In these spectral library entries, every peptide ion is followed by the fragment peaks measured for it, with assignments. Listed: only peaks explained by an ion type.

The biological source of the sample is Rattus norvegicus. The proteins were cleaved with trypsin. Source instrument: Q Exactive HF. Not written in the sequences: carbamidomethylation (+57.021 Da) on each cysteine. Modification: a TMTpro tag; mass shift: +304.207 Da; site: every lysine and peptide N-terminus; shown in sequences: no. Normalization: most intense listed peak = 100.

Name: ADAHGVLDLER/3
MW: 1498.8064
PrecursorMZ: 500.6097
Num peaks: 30
110.071 100 H immonium
158.092 3 y_1-NH3
175.119 20 y_1
181.108 3 int AH-CO
195.088 3 int HG
209.103 6 int AH
229.118 2 int LD
266.125 2 int AHG
287.135 3 y_2-NH3
305.214 11 cleaved tag
376.252 7 b_1
385.208 2 int GVLD
400.218 3 y_3-NH3
417.246 24 y_3
491.279 51 b_2
532.273 10 y_4
534.320 7 a_3
562.316 52 b_3
671.380 10 a_4
699.375 18 b_4
744.426 14 y_6
756.396 28 b_5
801.446 77 y_7
827.469 4 a_6
855.464 4 b_6
938.505 18 y_8
1009.541 7 y_9
1083.575 8 b_8
1124.571 4 y_10
1499.812 4 precursor
Conf.: very high, 99%

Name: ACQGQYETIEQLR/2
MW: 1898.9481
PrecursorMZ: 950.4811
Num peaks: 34
136.076 1 Y immonium
158.092 1 y_1-NH3
175.119 6 y_1
288.203 1 y_2
305.214 3 cleaved tag
348.257 3 a_1
376.251 8 b_1
416.262 5 y_3
508.288 1 a_2
536.282 3 b_2
545.304 2 y_4
636.346 1 a_3
658.388 2 y_5
664.341 4 b_3
721.362 2 b_4
759.436 7 y_6
821.425 1 a_5
849.420 8 b_5
888.478 2 y_7
941.476 2 precursor-H2O++
1012.484 5 b_6
1051.542 4 y_8
1141.526 4 b_7
1179.600 2 y_9
1224.564 1 b_8-H2O
1236.622 8 y_10
1242.575 3 b_8
1347.655 2 y_11-NH3
1355.659 2 b_9
1364.681 4 y_11
1484.701 3 b_10
1524.712 10 y_12
1612.760 1 b_11
1899.955 100 precursor
Conf.: very high, 99%